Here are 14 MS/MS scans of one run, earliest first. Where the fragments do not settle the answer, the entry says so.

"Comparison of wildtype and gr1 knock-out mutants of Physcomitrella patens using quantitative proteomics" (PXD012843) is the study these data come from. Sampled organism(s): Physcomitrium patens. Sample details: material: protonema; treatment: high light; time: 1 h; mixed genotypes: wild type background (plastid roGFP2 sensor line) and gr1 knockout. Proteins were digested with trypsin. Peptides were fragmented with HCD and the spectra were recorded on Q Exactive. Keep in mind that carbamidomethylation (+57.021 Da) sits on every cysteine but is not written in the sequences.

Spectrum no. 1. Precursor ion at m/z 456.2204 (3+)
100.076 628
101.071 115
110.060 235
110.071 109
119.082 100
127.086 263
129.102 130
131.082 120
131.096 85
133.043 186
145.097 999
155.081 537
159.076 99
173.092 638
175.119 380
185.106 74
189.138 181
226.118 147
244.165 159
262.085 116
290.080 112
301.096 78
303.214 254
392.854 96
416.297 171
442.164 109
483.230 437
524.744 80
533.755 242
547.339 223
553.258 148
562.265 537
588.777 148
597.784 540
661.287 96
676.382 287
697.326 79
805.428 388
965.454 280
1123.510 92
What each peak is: 175.119 is y1 +R, 303.214 is y2 +K, 416.297 is y3 +I, 547.339 is y4 +M, 676.382 is y5 +E, 805.428 is y6 +E, 965.454 is y7 +C, 483.230 is y7^2+, 533.755 is y8^2+ +T, 562.265 is y9^2+ +G, 597.784 is y10^2+ +A, 173.092 is b2 +AT, 524.744 is y8-H2O^2+, 553.258 is y9-H2O^2+, 588.777 is y10-H2O^2+, 155.081 is b2-H2O, 226.118 is b3-H2O, 145.097 is a2, 131.082 is internal GT-CO, 159.076 is internal GT, 262.085 is internal TC, 290.080 is internal CE, 133.043 is Imm-C(cam)
Candidates, best first: {"ATAGTCEEMIKR": "high, 99%"}

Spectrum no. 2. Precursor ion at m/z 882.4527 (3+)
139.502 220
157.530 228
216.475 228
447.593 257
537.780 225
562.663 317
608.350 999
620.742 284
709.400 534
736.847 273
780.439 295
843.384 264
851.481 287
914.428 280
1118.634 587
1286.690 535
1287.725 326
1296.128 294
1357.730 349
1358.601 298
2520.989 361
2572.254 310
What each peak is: 608.350 is y6, 709.400 is y7 +T, 780.439 is y8 +A, 851.481 is y9 +A, 1118.634 is y12 +PVA, 1358.601 is b16
Candidates, best first: {"TGAGASPPSSSGTTQAPAPVAAATPPAPAR picked at isotope +1": "low, 60%"}

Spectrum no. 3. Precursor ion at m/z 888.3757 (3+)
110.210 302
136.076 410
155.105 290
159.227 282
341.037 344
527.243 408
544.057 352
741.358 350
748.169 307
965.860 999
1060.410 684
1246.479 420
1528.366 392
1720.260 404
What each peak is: 527.243 is y4, 1060.410 is y9, 1246.479 is y11 +GE, 965.860 is y19^2+, 136.076 is Imm-Y
Candidates, best first: {"LYQAAGGAPGAGASEDGESDDESHEEL picked at isotope +1": "low, 60%"}

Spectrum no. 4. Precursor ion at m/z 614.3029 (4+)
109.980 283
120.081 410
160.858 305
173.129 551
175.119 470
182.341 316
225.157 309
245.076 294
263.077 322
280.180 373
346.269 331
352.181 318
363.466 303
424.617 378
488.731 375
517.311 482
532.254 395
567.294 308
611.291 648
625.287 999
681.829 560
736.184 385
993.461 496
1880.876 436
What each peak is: 175.119 is y1 +R, 517.311 is y4 +QTI, 532.254 is b9^2+, 625.287 is b10^2+ +W, 681.829 is b11^2+ +I, 173.129 is a2, 120.081 is Imm-F
Candidates, best first: {"TVQFHHESPWIVSASDDQTIR picked at isotope +1": "fairly high, 90%"}

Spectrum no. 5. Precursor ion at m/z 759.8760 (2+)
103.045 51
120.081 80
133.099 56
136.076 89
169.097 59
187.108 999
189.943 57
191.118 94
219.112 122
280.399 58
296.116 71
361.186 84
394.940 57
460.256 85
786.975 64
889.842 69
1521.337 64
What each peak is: 187.108 is y2 +PA, 219.112 is b2 +FA, 460.256 is b5 +VAA, 169.097 is y2-H2O, 191.118 is a2, 120.081 is Imm-F
Candidates, best first: {"FAVAAAPAATESSSAPA": "low, 60%"}

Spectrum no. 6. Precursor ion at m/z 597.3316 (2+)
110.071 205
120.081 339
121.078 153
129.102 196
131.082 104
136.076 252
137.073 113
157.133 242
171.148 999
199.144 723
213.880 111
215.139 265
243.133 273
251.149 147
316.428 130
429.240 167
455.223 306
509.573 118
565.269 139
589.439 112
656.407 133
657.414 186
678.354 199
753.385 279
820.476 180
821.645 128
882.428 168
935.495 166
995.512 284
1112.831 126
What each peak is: 455.223 is y4, 753.385 is y7 +VAQ, 882.428 is y8 +E, 995.512 is y9 +L, 199.144 is b2 +VV, 565.269 is y5-H2O, 171.148 is a2, 215.139 is internal LE-CO, 243.133 is internal LE, 251.149 is internal HL, 110.071 is Imm-H
Candidates, best first: {"VVLEVAQHLGE": "fairly high, 90%"}

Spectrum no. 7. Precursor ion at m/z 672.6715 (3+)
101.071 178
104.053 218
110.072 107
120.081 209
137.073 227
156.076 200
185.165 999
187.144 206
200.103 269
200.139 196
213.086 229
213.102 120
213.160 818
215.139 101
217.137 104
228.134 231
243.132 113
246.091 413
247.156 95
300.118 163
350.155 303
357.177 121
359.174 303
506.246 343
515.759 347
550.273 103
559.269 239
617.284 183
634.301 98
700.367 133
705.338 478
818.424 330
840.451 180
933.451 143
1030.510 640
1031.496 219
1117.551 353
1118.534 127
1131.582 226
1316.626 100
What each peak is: 156.076 is y1 +H, 213.102 is y2 +G, 350.155 is y3 +H, 506.246 is y5 +GV, 634.301 is y6 +Q, 705.338 is y7 +A, 818.424 is y8 +I, 933.451 is y9 +D, 1030.510 is y10 +P, 515.759 is y10^2+, 1117.551 is y11 +S, 559.269 is y11^2+, 1316.626 is y13 +AQ, 213.160 is b2 +VL, 700.367 is b6, 617.284 is y6-NH3, 550.273 is y11-H2O^2+, 185.165 is a2, 200.103 is internal AQ, 200.139 is internal NL-CO, 213.086 is internal PD, 215.139 is internal LE-CO, 228.134 is internal NL, 243.132 is internal LE, 246.091 is internal MN, 300.118 is internal SPD, 357.177 is internal NLE, 359.174 is internal LMN, 101.071 is Imm-Q, 104.053 is Imm-M, 110.072 is Imm-H
Candidates, best first: {"VLMNLEAQSPDIAQGVHGH": "high, 99%"}

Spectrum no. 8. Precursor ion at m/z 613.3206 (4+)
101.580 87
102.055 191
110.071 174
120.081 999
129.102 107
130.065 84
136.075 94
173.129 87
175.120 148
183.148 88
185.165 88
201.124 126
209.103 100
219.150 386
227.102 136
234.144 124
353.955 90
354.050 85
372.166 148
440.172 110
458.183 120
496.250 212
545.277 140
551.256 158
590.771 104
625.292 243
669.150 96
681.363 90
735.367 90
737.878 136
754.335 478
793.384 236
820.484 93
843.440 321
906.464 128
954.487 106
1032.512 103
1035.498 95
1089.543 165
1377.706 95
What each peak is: 175.120 is y1 +R, 1032.512 is y9, 1089.543 is b9, 545.277 is b9^2+, 737.878 is b14^2+, 219.150 is a2, 372.166 is internal YAH, 102.055 is Imm-E, 110.071 is Imm-H, 120.081 is Imm-F, 136.075 is Imm-Y
Candidates, best first: {"FVYAHFPINASLGGDKDSIEIR picked at isotope +1": "low, 60%"}

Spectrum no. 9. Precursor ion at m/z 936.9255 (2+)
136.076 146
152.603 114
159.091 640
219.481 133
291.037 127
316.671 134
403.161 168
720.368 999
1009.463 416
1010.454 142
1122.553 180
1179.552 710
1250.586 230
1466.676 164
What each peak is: 720.368 is y6, 1009.463 is y9 +SSD, 1122.553 is y10 +L, 1179.552 is y11 +G, 1250.586 is y12 +A, 1466.676 is y14 +DT, 403.161 is internal WDT, 136.076 is Imm-Y, 159.091 is Imm-W
Candidates, best first: {"YGWDTAGLSSDPETFAR": "fairly high, 90%"}

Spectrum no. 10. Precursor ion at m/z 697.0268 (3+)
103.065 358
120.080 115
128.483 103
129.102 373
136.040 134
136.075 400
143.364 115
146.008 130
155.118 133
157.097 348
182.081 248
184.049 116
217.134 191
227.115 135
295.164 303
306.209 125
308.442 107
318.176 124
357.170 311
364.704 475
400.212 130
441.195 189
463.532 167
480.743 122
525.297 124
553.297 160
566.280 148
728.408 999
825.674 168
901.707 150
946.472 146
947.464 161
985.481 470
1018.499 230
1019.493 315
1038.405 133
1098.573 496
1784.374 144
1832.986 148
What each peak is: 728.408 is y6, 364.704 is y6^2+, 157.097 is b2 +GV, 553.297 is b6, 129.102 is a2, 441.195 is internal PIDD, 136.075 is Imm-Y
Candidates, best first: {"GVAPIDDLSYTDIPNTQIR picked at isotope +1": "low, 60%"}

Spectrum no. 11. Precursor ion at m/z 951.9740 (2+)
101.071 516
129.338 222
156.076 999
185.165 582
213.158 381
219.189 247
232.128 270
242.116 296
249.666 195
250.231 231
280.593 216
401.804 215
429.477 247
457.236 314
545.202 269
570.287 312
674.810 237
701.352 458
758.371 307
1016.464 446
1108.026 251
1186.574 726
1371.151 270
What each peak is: 156.076 is y1 +H, 457.236 is y4 +TTV, 701.352 is y6 +LM, 758.371 is y7 +G, 1016.464 is y9 +EE, 1186.574 is y11 +GI, 213.158 is b2 +VI, 570.287 is b5 +QDN, 185.165 is a2, 101.071 is Imm-Q
Candidates, best first: {"VIQDNFGIEEGLMTTVH": "fairly high, 90%"}

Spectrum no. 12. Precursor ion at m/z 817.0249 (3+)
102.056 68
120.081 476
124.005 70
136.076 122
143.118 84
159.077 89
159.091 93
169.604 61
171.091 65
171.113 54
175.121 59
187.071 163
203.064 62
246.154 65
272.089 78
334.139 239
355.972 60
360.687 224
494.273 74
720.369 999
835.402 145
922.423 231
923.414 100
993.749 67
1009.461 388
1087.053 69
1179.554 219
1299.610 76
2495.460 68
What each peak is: 175.121 is y1 +R, 246.154 is y2 +A, 494.273 is y4 +TF, 720.369 is y6 +PE, 360.687 is y6^2+, 835.402 is y7 +D, 922.423 is y8 +S, 1009.461 is y9 +S, 1179.554 is y11 +GL, 187.071 is b2 +GE, 334.139 is b3 +F, 159.077 is a2, 143.118 is internal GL-CO, 171.113 is internal GL, 203.064 is internal SD, 102.056 is Imm-E, 120.081 is Imm-F, 136.076 is Imm-Y, 159.091 is Imm-W
Candidates, best first: {"GEFAGDYGWDTAGLSSDPETFAR": "fairly high, 90%"}

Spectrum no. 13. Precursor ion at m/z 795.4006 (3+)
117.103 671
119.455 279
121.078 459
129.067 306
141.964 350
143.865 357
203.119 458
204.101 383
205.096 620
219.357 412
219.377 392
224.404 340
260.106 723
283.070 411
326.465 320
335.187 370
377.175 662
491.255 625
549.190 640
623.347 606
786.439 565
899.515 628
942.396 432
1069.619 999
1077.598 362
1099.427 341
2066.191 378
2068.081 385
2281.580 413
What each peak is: 786.439 is y7, 899.515 is y8 +I, 1069.619 is y10 +GI, 260.106 is b2 +VC
Candidates, best first: {"VCPAPCEGACVLGIIENPVSIK picked at isotope +1": "low, 60%"}

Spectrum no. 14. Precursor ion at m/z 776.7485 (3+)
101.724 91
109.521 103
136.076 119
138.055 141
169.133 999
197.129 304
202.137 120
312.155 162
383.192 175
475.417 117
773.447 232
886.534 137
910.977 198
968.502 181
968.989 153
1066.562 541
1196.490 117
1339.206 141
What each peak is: 773.447 is y7, 886.534 is y8 +I, 910.977 is y16^2+, 968.502 is y17^2+ +D, 1066.562 is y19^2+ +PV, 197.129 is b2 +PV, 968.989 is b18-NH3^2+, 169.133 is a2, 312.155 is internal PVD, 383.192 is internal PVDA
Candidates, best first: {"PVPVDAVFNKDEMIDIIGVTR": "fairly high, 90%"}